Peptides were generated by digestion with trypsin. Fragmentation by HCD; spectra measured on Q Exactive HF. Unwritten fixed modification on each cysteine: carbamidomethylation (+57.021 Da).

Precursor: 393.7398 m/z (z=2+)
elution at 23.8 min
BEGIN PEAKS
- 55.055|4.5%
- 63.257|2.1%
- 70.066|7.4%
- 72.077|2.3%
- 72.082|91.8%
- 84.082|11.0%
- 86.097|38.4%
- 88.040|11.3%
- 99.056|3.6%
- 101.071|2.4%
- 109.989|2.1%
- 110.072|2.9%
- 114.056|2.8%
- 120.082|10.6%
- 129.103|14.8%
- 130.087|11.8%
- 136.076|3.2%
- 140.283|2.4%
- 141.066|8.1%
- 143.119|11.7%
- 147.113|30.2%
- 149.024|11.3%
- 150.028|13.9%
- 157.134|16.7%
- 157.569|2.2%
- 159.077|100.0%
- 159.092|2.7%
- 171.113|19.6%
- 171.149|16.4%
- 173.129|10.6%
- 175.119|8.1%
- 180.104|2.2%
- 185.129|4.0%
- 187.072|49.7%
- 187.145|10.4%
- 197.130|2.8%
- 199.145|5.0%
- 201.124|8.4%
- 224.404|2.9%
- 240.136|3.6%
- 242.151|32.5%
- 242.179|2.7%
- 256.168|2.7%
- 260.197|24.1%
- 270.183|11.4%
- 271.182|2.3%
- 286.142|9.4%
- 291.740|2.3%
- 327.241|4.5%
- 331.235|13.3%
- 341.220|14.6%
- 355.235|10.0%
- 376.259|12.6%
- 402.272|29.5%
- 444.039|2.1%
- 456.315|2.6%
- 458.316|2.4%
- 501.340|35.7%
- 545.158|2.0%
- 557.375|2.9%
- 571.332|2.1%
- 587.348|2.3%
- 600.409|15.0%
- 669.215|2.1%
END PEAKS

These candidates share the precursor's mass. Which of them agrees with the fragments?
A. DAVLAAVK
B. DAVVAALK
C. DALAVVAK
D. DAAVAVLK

Best fit: B
b and y ions matched: 5 for A, 8 for B, 3 for C and 4 for D.

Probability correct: 99%
Peak labels: a2 159.077 | Imm-V 72.082 | b2 187.072 | Imm-L/I 86.097 | y5 501.340 | VAA internal 242.151 | y1 147.113 | y4 402.272 | y2 260.197 | AV internal 171.113 | AL-CO internal 157.134 | VV-CO internal 171.149 | y6 600.409 | y1-H2O 129.103 | AVVA internal 341.220 | y3 331.235 | y1-NH3 130.087 | AV-CO internal 143.119 | AVV internal 270.183 | a1 88.040 | Imm-K-NH3 84.082 | VAAL internal 355.235 | b3 286.142 | VV internal 199.145 | AL internal 185.129 | AAL internal 256.168